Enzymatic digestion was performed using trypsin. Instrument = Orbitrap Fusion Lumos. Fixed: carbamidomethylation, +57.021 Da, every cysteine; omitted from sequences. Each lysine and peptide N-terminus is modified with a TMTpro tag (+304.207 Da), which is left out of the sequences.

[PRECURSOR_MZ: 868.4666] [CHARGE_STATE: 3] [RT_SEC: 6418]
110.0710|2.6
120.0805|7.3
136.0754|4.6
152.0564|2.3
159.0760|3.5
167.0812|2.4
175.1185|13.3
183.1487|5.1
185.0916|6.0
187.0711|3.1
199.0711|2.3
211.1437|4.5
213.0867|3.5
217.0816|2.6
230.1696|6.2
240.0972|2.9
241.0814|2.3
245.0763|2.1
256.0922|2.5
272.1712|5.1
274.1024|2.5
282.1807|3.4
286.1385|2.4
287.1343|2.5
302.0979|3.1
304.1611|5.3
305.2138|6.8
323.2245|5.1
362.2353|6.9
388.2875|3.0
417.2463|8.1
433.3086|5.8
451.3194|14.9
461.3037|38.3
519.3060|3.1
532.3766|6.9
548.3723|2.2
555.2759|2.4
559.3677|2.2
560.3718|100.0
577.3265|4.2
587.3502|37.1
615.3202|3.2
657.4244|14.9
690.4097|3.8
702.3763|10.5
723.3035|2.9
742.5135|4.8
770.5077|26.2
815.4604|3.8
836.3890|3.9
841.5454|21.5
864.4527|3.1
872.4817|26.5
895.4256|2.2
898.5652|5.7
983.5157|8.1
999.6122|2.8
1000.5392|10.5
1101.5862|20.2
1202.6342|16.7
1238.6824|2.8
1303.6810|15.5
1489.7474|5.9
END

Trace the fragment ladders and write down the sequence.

Since the precursor at m/z 868.4666 has charge 3+, its neutral mass is 2602.378 Da.

Reading from the C-terminal end, the y series starts at water plus a proton (19.018):
y1 175.1185: +156.1007 = R
y2 304.1611: +129.0426 = E
y3 417.2463: +113.0852 = L/I
y5 587.3502: +170.1039 = a gap that fits A + V, or G + L/I (order open)
y6 702.3763: +115.0261 = D
y7 815.4604: +113.0841 = L/I
y8 872.4817: +57.0213 = G
y9 1000.5392: +128.0575 = Q
y10 1101.5862: +101.0470 = T
y11 1202.6342: +101.0480 = T
y12 1303.6810: +101.0468 = T
y(n) 1489.7474: +186.0664 = a gap that fits W, or A + D, or E + G (order open)
Delta (MH+ - last y): 1113.64 = a gap, not read here

b ladder from the N-terminus, baseline proton = 1.007:
b1 362.2353: +361.2280 = G with the terminal +304.21
b2 461.3037: +99.0684 = V
b3 560.3718: +99.0681 = V
b4 657.4244: +97.0526 = P
b5 770.5077: +113.0833 = L/I
b6 841.5454: +71.0377 = A
b7 898.5652: +57.0198 = G
b8 999.6122: +101.0470 = T

The complement of y 1489.7474 lies 115.03 from b 999.6122: D

The steps fix GVVPLAGTD[gap 186.0664]TTTQGLD[gap 170.1039]LER, where a mass stands for residues that they leave open. Leu and Ile weigh the same, so both are written L.

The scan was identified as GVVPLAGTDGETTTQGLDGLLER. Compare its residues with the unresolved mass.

186.0664: GE, 186.064 by calculation
170.1039: GL, 170.106 by calculation
Whole peptide: calculated 2602.377 Da, measured 2602.378.

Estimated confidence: near certain, 99%
Assignments: 159.0760: internal GT | 175.1185: y1 | 183.1487: internal PL-CO | 187.0711: internal GE | 199.0711: internal TD-H2O | 211.1437: internal PL | 217.0816: internal TD | 256.0922: internal GTD-H2O | 274.1024: internal GTD | 282.1807: internal PLA | 286.1385: internal GLD | 287.1343: y2-NH3 | 302.0979: internal DGE | 304.1611: y2 | 305.2138: cleaved tag | 362.2353: b1 | 417.2463: y3 | 433.3086: a2 | 461.3037: b2 | 532.3766: a3 | 555.2759: internal PLAGTD | 560.3718: b3 | 587.3502: y5 | 657.4244: b4 | 702.3763: y6 | 742.5135: a5 | 770.5077: b5 | 815.4604: y7 | 841.5454: b6 | 872.4817: y8 | 898.5652: b7 | 983.5157: y9-NH3 | 999.6122: b8 | 1000.5392: y9 | 1101.5862: y10 | 1202.6342: y11 | 1303.6810: y12 | 1489.7474: y14